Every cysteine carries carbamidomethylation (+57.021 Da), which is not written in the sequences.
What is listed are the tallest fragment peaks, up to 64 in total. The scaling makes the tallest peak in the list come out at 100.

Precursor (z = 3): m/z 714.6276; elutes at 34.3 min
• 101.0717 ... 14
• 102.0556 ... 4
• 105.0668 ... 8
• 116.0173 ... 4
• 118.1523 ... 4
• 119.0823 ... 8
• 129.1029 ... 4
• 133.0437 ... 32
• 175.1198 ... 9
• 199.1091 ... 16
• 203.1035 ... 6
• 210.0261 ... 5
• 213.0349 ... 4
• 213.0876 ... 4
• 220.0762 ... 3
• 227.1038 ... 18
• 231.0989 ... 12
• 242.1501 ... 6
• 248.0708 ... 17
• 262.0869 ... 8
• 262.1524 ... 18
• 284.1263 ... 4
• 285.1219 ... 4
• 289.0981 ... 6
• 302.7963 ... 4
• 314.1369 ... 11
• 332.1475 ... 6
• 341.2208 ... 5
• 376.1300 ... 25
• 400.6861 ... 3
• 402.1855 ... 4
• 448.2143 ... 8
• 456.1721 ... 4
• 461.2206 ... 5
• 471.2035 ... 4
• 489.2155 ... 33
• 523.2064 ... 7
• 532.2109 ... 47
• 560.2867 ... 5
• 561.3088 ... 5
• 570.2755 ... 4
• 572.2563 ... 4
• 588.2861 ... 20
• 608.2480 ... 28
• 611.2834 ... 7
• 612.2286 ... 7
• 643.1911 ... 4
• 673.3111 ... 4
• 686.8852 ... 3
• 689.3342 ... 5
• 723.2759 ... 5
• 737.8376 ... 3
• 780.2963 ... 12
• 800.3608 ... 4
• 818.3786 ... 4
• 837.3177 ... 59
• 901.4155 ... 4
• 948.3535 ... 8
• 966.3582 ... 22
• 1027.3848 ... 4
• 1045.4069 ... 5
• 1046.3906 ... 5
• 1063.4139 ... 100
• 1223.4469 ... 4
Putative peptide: SCQLVTETCPEGGDCGESR (confident)
Modifications: only the fixed ones
Calculated mass: 2140.8460 Da
Matched intensity: 89%
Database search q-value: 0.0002
Order not fixed by the main ion series: S1-C2, G16-E17
Fragment annotation: 1063.4139 = y10, 837.3177 = y8, 532.2109 = y10^2, 489.2155 = b4, 133.0437 = immonium C(cam), 608.2480 = y5, 376.1300 = b3, 966.3582 = y9, 588.2861 = b5, 227.1038 = PE internal, 262.1524 = y2, 248.0708 = b2, 199.1091 = PE-CO internal, 101.0717 = immonium Q, 231.0989 = TE internal, 780.2963 = y7, 314.1369 = TET-H2O internal, 175.1198 = y1, 448.2143 = y4, 948.3535 = y9-H2O, 262.0869 = TC internal, 612.2286 = y11^2, 523.2064 = y10-H2O^2, 242.1501 = QL internal, 332.1475 = TET internal, 203.1035 = TE-CO internal, 289.0981 = CQ internal, 461.2206 = a4, 723.2759 = y6, 1045.4069 = y10-H2O, 1046.3906 = y10-NH3, 560.2867 = a5, 341.2208 = QLV internal, 689.3342 = b6, 213.0876 = TE-H2O internal, 818.3786 = b7, 402.1855 = CQL internal, 901.4155 = b8-H2O, 102.0556 = immonium E, 471.2035 = b4-H2O, 284.1263 = PEG internal, 1223.4469 = y11, 800.3608 = b7-H2O, 456.1721 = PEGGD internal, 570.2755 = b5-H2O, 220.0762 = a2

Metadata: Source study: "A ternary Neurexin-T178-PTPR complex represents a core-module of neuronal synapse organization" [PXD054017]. Species listed for the study: Mus musculus and Rattus norvegicus. Brain or neuron membrane fractions solubilized in CL-91, affinity-purified, run briefly on SDS-PAGE, lanes cut in two sections, in-gel trypsin digest; nanoLC C18, acetic acid/acetonitrile gradient, Orbitrap Elite (CID top10) or Q Exactive HF-X (HCD top25), positive mode. Protease for the digest: trypsin. Fragmented using HCD.